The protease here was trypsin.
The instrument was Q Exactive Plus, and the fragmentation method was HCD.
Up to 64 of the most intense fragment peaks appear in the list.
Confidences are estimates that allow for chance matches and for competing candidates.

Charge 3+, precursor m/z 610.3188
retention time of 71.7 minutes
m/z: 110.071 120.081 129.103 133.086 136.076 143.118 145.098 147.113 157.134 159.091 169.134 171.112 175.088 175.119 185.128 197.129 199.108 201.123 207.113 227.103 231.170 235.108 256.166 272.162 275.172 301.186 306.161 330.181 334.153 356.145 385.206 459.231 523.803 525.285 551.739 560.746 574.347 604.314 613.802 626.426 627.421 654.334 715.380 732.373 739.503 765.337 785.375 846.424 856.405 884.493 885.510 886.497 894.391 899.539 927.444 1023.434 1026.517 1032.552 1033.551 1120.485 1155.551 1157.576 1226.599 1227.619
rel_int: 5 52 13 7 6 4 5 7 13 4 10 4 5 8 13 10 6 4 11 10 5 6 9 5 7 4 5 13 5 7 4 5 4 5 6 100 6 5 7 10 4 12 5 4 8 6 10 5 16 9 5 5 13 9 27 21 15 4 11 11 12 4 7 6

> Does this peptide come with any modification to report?
No.

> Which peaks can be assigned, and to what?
{"110.071": "imm. H", "120.081": "imm. F", "175.119": "y1", "207.113": "a2", "235.108": "b2", "256.166": "internal-LAA", "272.162": "internal-SLA", "330.181": "b3-H2O", "385.206": "internal-ALAE", "525.285": "y4", "604.314": "p-H2O^3", "613.802": "y11^2", "654.334": "y5", "732.373": "y14-H2O^2", "785.375": "y6", "856.405": "y7", "884.493": "b9-H2O", "927.444": "y8", "1026.517": "y9", "1155.551": "y10", "1226.599": "y11"}

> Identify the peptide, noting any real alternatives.
FSLAALAEVAAMENVHR
ID confidence: 99%
Runners-up: none

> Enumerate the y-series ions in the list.
y1, y4, y5, y6, y7, y8, y9, y10 and y11.

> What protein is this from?
HMG box transcription factor BBX (BBX, Q8WY36), residues 897 to 913.

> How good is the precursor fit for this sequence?
Expected m/z 610.3173; deviation +2.4 ppm.

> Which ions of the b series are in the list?
b2.